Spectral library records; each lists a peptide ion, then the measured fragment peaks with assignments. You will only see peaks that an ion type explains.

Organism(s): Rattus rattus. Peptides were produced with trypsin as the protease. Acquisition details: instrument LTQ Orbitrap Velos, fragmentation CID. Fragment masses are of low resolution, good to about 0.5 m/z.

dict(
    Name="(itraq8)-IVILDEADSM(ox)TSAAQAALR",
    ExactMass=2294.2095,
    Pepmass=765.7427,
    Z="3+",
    mz=np.array([969.35, 629.49, 1004.83, 1061.32, 700.53, 787.56, 430.38, 1052.32, 888.61, 558.38, 695.44, 1173.70, 869.69, 1058.71, 517.42, 418.40, 288.30, 987.66, 359.35, 701.64, 788.57, 858.67, 552.91, 889.62, 1174.71, 1260.70, 834.27, 988.67, 924.71, 704.58, 559.46]),
    intensity=np.array([100, 91, 83, 75, 58, 54, 46, 46, 46, 45, 42, 42, 40, 35, 34, 33, 29, 29, 26, 25, 22, 22, 21, 19, 17, 15, 12, 11, 11, 11, 11]),
    ann=["b16^2+", "y6", "b17^2+", "b18^2+", "y7", "y8", "y4", "b18-18^2+", "y9", "y5", "b10-18^2+", "b8", "b14^2+", "b7", "b2", "b1", "y2", "b6", "y3", "y7 M+1", "y8 M+1", "b5", "y11-18^2+", "y9 M+1", "b8 M+1", "b9", "b13^2+", "b6 M+1", "b15-18^2+", "b10^2+", "y5 M+1"]
)
Probability: 99%

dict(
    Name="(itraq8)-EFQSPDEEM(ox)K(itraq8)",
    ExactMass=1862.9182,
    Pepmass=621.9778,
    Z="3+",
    mz=np.array([534.79, 796.50, 709.44, 451.39, 598.37, 434.33, 578.21, 797.48, 525.73, 569.37, 727.44, 581.33, 710.49, 716.07, 1068.56, 560.46, 778.48, 1008.62, 1137.57, 698.54, 580.34, 299.70, 428.93, 582.40, 1138.65, 452.36, 1266.55, 856.63, 435.34, 1009.57]),
    intensity=np.array([100, 83, 54, 44, 34, 33, 24, 20, 20, 16, 15, 13, 12, 10, 9, 9, 9, 8, 8, 8, 6, 6, 5, 5, 4, 4, 4, 4, 4, 4]),
    ann=["y6^2+", "b4", "b3", "y1", "y2", "b1", "y7^2+", "b4 M+1", "y6-18^2+", "b7^2+ or y7-18^2+", "y3", "b2", "b3 M+1", "y9^2+", "y6", "b7-18^2+", "b4-18", "b6", "b7", "b9-18^2+", "y2-18", "y2^2+", "y4^2+", "b2 M+1", "b7 M+1", "y1 M+1", "b8", "y4", "b1 M+1", "b6 M+1"]
)
Probability: 99%

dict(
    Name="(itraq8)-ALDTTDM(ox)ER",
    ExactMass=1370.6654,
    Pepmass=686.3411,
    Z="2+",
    mz=np.array([604.37, 451.30, 921.57, 768.41, 376.34, 996.57, 1068.60, 586.41, 883.47, 922.61, 769.36, 489.32, 605.43, 452.30, 434.29, 997.58]),
    intensity=np.array([100, 81, 80, 68, 63, 37, 35, 29, 28, 23, 21, 19, 17, 17, 14, 14]),
    ann=["b3", "y3", "b6", "y6", "b1", "y8", "b7", "b3-18", "y7", "b6 M+1", "y6 M+1", "b2", "b3 M+1", "y3 M+1", "y3-17", "y8 M+1"]
)
Probability: 99%